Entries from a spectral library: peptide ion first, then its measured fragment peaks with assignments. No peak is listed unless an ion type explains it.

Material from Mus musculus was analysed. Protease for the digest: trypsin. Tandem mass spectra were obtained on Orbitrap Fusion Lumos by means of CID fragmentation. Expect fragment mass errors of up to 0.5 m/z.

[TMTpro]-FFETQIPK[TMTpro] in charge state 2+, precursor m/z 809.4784
424.20 2 a1
451.20 9 y1
452.19 9 b1
548.28 100 y2
549.17 3 y2 iso1
599.21 6 b2
661.42 12 y3
728.34 15 b3
772.33 2 y4-NH3
789.48 3 y4
800.57 11 parent-H2O++
829.43 7 b4
890.55 11 y5
939.38 4 b5-H2O
957.44 27 b5
1019.52 5 y6
1052.48 2 b6-H2O
1070.64 77 b6
1166.71 11 y7
Est. probability: 0.99

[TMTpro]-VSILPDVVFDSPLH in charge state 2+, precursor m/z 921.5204
717.49 66 b4
912.73 100 parent-H2O++
929.53 31 b6
1028.67 26 b7 or y9
1125.51 45 y10
1128.01 44 b8
1389.91 59 b10
1438.87 24 y13
1476.90 26 b11
1687.07 34 b13
Est. probability: 0.99

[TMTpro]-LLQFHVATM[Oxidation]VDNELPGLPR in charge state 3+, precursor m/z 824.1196
472.19 35 b5++
539.27 67 y5
540.27 15 y5 iso1
557.49 26 b7++
652.39 17 y6
659.50 15 b3
672.53 16 b9-H2O++
779.67 21 b11-H2O++
788.68 21 b11++
806.43 25 b4
807.42 16 b4 iso1
895.44 13 y8
909.96 23 b13++
966.77 100 b14++
1010.44 14 y9
1100.33 34 b17++
Est. probability: 0.99

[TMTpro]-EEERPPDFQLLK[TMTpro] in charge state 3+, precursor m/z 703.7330
424.60 9 b4++
434.17 6 b1
451.24 17 y1
563.22 19 b2
579.36 100 b7++
631.27 13 y8++
653.01 8 b8++
677.46 8 y3
692.24 9 b3
697.78 10 parent-H2O+++
709.49 5 y9++
716.84 7 b9++
773.88 51 y10++ or b10++
838.65 12 y11++
848.38 6 b4
952.61 50 y5
953.65 6 y5 iso1
1157.41 8 b7
1261.79 9 y8
Est. probability: 0.99

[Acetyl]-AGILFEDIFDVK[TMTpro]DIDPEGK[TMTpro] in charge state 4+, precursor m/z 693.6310
284.10 14 b3
367.66 41 y4++
397.12 12 b4
425.22 38 y5++
451.21 13 y1
508.27 26 y2
544.12 9 b5
575.34 17 y10+++
624.32 23 y11+++
637.28 9 y3
734.31 21 y4
743.67 22 y14+++
792.51 78 y15+++
830.38 100 y16+++
848.20 14 b12++
849.29 19 y5
901.53 7 b8
905.79 29 b13++
961.77 16 b14++
962.54 31 y6
1019.74 21 b15++
Est. probability: 0.99